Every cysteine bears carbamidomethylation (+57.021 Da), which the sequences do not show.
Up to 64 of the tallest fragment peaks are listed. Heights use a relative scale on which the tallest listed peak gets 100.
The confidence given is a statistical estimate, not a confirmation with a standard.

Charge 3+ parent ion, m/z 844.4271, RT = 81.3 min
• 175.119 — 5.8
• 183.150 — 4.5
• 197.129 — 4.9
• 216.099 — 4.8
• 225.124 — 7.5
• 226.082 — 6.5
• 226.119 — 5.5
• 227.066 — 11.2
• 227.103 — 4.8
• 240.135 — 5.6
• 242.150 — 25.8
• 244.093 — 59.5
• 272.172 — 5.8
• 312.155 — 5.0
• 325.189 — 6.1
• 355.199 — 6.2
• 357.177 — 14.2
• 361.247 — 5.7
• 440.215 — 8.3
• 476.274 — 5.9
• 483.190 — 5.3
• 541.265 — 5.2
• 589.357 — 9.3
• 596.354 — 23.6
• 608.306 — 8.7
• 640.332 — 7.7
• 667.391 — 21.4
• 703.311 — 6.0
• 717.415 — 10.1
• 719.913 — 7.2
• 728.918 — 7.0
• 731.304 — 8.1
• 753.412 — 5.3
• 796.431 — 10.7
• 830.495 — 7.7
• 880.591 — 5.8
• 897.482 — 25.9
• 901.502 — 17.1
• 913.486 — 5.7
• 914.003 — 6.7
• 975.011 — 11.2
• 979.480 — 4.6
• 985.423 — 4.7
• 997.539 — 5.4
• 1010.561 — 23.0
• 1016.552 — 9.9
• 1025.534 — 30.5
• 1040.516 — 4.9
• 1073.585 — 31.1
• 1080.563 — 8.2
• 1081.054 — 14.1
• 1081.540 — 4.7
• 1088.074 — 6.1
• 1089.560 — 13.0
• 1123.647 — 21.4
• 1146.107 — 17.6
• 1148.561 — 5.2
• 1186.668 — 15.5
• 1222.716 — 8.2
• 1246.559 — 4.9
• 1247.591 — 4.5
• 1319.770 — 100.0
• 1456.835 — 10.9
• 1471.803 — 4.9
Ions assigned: y3 +TLK = 361.247, y4 +D = 476.274, y5 +L = 589.357, y6 +Q = 717.415, y7 +L = 830.495, y9 +DA = 1016.552, y10 +G = 1073.585, y11 +L = 1186.668, y14 +GEV = 1471.803, y17++ +PEK = 913.486, y19++ +PA = 997.539, y20++ +S(ph) = 1081.054, b2 +LQ = 242.150, b11 = 1246.559, b2-NH3 = 225.124, b4-H3PO4 = 440.215, b6-H3PO4 = 608.306, b11-H3PO4 = 1148.561, internal GDA = 244.093, internal PEK = 355.199, internal QLD = 357.177, internal PEKGE = 541.265, internal PEKGEV = 640.332
Leading candidate: LQES(ph)PAPEKGEVLGDALQLDTLK, probability 0.99
Calculated monoisotopic mass: 2530.2568 Da
Precursor mass error: +1.1 ppm
Matched intensity: 36%
Bonds covered: 14 of 22
Protein match: Nuclear mitotic apparatus protein 1 (Numa1, E9Q7G0)
Protein positions: 395-417
Organism: Mus musculus
Measured neutral mass: 2530.259 Da
Order taken from the database: L1-Q2, P5-A6, P7-K9, G10-E11, D15-A16, T21-K23

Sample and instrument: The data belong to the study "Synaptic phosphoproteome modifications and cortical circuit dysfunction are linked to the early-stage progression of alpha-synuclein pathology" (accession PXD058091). Sample origin: Mus musculus. The sample: strain: C57; material: sensorimotor cortex homogenate; treatment: alpha-synuclein preformed fibrils; time: 3 months post-injection; extract: phosphopeptide enrichment (PolyMAC). The digest was prepared with trypsin. Acquisition details: instrument Orbitrap Fusion Lumos, fragmentation HCD.